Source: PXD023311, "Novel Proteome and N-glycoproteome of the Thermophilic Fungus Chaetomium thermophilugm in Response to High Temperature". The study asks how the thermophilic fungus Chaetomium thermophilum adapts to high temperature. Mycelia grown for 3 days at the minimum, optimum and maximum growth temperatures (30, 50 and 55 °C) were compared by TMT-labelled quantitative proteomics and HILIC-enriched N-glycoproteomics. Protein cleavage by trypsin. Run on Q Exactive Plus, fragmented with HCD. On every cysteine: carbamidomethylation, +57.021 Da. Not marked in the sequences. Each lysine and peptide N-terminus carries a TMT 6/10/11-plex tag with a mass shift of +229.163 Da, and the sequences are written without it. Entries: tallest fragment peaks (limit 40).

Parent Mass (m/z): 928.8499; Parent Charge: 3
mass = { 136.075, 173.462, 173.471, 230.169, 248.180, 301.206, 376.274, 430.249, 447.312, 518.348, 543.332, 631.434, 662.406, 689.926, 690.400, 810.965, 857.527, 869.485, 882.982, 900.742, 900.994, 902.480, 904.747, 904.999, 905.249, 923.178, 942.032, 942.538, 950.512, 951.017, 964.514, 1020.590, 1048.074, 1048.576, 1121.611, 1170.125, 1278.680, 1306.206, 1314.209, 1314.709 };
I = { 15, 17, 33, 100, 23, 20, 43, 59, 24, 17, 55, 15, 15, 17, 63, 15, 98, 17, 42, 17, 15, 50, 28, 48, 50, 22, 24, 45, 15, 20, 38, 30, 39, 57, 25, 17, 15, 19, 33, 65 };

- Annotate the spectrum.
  {"230.169": "whole tag", "857.527": "y6", "690.400": "b4", "430.249": "b2", "1048.576": "y14(2+) 13C", "543.332": "b3", "902.480": "b6", "942.538": "y12(2+) 13C", "376.274": "y1", "882.982": "b11(2+)", "1048.074": "y14(2+)", "964.514": "b12(2+)", "1020.590": "y7", "1121.611": "y15(2+)", "942.032": "y12(2+)", "447.312": "y2", "923.178": "p-NH3(3+)", "301.206": "b1", "518.348": "y3", "631.434": "y4", "662.406": "a4", "810.965": "y10(2+)", "136.075": "immonium Y"}

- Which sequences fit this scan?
  AEIFPDYVNEKYPELAAK, 0.99

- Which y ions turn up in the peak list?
  y1, y2, y3, y4, y6, y7, y10, y12, y14 and y15.

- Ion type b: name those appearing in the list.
  b1, b2, b3, b4, b6, b11 and b12.

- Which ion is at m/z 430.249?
  The ion at m/z 430.249 is b2, corresponding to the first 2 residues (AE), charge 1+.